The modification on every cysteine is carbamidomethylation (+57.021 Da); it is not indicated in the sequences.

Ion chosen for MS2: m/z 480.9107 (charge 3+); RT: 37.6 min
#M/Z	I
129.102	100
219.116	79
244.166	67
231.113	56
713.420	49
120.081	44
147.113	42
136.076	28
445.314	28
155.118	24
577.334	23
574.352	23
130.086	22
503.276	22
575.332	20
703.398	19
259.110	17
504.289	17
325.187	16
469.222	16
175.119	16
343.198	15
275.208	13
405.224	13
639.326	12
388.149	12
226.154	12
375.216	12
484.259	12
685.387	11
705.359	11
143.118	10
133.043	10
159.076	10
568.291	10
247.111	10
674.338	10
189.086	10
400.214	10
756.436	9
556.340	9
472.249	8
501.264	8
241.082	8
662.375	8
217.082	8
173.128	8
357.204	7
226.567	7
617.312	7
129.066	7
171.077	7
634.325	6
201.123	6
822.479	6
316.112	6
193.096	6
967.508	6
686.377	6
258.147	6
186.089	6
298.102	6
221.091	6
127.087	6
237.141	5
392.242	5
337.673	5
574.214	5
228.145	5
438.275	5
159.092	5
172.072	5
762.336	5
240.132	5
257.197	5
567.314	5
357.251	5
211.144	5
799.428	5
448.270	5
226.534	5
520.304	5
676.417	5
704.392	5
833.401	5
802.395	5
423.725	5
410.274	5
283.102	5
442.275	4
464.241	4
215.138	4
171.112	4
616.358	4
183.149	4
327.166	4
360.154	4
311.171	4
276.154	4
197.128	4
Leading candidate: RAFQNGQAVFM[+15.9949]R, 90%
Mods: oxidation on M11 | Elemental formula: C62H97N21O17S | Theoretical neutral mass: 1439.7092 Da | Mass error: +0.7 ppm | Bonds covered: 9 of 11 | Taxon: Fervidobacterium pennivorans | Precursor neutral mass: 1439.710 Da
Assigned peaks: imm(F) = 120.081, y1 = 175.119, b2 = 228.145, b6++ = 337.673, b3-H2O = 357.204, b3 = 375.216, y3-CH4SO = 405.224, y3 = 469.222, b4 = 503.276, y4-CH4SO = 504.289, y4 = 568.291, y5-CH4SO = 575.332, b5 = 617.312, y5 = 639.326, b6 = 674.338, b7 = 802.395

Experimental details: In terms of species, the sample is from Fervidobacterium pennivorans DSM 9078. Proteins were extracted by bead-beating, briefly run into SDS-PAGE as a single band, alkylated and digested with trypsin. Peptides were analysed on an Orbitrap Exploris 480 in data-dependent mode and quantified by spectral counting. Sample details: strain: DSM 9078; genome: CP003260. Digest: trypsin. MS instrument: Orbitrap Exploris 480.